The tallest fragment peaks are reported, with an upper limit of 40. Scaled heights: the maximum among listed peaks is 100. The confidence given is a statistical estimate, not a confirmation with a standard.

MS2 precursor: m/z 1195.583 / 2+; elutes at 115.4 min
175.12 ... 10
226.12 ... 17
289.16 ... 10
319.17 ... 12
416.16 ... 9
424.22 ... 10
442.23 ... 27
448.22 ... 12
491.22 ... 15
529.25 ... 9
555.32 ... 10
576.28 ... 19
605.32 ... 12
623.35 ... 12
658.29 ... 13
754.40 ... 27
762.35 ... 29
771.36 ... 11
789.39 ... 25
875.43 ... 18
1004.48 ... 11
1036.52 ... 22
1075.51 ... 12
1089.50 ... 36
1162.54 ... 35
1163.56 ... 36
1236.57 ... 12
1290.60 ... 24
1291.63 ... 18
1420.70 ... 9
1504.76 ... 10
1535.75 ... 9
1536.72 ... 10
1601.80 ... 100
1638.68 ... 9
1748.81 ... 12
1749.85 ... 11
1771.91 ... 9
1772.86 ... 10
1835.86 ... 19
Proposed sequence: AGAIELSM(+15.99)PTLQSAELWQESGR
Reliability: secure
Theoretical neutral mass: 2389.1584 Da
Matched intensity: 56%
Backbone bonds with an ion: 15 of 21
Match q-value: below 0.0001
Neutral mass: 2389.151 Da
Order not fixed by the main ion series: A1-E5, T10-L11, S20-G21
Labelled peaks:
y1: 175.12
y3: 319.17
y4: 448.22
y5: 576.28
y6: 762.35
y7: 875.43
y8: 1004.48
y9: 1075.51
y10: 1162.54
y11: 1290.60
y13: 1504.76
y14: 1601.80
y15: 1748.81
y16: 1835.86
b5: 442.23
b6: 555.32
b8: 789.39
b5-H2O: 424.22
b8-H2O: 771.36
Likely co-fragmented peptide: HAISTIMPGQPMQMFESEEAAS (2+), giving b6 623.35, b7 754.40, b10 1036.52, y15 1638.68

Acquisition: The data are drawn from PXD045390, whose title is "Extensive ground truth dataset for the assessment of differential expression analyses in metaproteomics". Proteolysis was carried out with trypsin. Note that the data were acquired on Orbitrap Exploris 480 with HCD fragmentation.